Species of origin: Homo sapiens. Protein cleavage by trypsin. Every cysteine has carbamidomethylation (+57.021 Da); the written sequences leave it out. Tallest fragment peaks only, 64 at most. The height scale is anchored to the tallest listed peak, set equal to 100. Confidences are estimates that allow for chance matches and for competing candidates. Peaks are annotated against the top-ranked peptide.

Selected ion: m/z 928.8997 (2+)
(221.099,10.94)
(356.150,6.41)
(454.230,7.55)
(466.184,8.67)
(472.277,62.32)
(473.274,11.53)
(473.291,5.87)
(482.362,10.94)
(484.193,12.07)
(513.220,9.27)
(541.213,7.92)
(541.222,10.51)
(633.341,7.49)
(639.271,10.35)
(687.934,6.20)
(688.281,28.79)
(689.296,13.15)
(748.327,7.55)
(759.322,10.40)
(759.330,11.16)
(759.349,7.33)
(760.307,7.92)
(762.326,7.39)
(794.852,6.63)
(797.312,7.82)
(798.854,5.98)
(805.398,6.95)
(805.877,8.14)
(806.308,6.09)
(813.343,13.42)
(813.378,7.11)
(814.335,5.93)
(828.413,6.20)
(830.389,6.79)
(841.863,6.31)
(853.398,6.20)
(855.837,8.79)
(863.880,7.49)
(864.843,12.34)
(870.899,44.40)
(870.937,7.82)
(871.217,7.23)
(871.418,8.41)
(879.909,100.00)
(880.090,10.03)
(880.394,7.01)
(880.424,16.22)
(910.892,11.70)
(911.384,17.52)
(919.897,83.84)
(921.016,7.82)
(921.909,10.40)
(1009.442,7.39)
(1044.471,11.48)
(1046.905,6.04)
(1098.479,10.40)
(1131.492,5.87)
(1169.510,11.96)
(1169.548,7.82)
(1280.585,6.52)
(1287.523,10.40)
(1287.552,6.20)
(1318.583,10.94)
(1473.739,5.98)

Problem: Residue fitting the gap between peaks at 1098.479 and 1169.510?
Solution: The gap amounts to 71.031; the matching residue is alanine (A) at residue mass 71.037.

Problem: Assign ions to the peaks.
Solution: y4 (472.277), y5 +S(+79.97) (639.271), y7 +SS (813.343), y10 +GID (1098.479), y11 +A (1169.510), y16^2 (794.852), b5 (484.193), b6 +G (541.222), b7 +F (688.281), b8 +A (759.322), b11 +GID (1044.471), b12 +S (1131.492), b16^2 (806.308), b17^2 +V (855.837), y8-H3PO4 (830.389), b5-H2O (466.184), b14-H3PO4 (1287.552), b16-H2O^2 (797.312), parent-H3PO4^2 (879.909), parent-H2O^2 (919.897)

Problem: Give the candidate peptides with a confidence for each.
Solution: MHGGTGFAGIDSSS(+79.97)PEVK (0.95)

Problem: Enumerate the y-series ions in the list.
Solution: y4, y5, y7, y10, y11 and y16.